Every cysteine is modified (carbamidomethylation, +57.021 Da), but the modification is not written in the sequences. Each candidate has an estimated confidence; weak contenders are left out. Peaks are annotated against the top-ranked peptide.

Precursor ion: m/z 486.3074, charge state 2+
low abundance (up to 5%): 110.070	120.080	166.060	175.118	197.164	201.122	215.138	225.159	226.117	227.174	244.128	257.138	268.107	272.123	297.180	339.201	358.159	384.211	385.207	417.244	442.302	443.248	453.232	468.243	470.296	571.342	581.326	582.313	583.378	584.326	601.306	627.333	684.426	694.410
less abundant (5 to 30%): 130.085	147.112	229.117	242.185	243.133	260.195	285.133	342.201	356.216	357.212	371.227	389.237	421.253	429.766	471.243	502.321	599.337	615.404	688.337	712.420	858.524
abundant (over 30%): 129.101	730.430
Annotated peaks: 129.101 y1-H2O, 130.085 y1-NH3, 147.112 y1, 201.122 internal DL-CO, 215.138 internal LE-CO, 225.159 b2-NH3, 227.174 internal LL, 229.117 internal DL, 242.185 b2, 243.133 internal LE, 244.128 internal KD, 260.195 y2, 339.201 b3-H2O, 342.201 internal DLL, 356.216 internal LLE, 357.212 b3, 371.227 y3-H2O, 389.237 y3, 421.253 y7-NH3²⁺, 429.766 y7²⁺, 442.302 a4, 470.296 b4, 471.243 internal DLLE, 502.321 y4, 583.378 b5, 615.404 y5, 684.426 a6, 694.410 b6-H2O, 712.420 b6, 730.430 y6, 858.524 y7
Hits:
1) LKDLLEIK, probability 99%
PTMs: none
Calculated mass: 970.6063 Da
Precursor error: -6.2 ppm
Organism: Flavobacterium johnsoniae
Observed mass: 970.600 Da

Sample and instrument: Sample: Flavobacterium johnsoniae UW101. The sample: strain: UW101; material: soluble fraction; extract: SDS-PAGE gel bands, trypsin digest. Proteolytic enzyme: trypsin. Instrument: Orbitrap Fusion Lumos.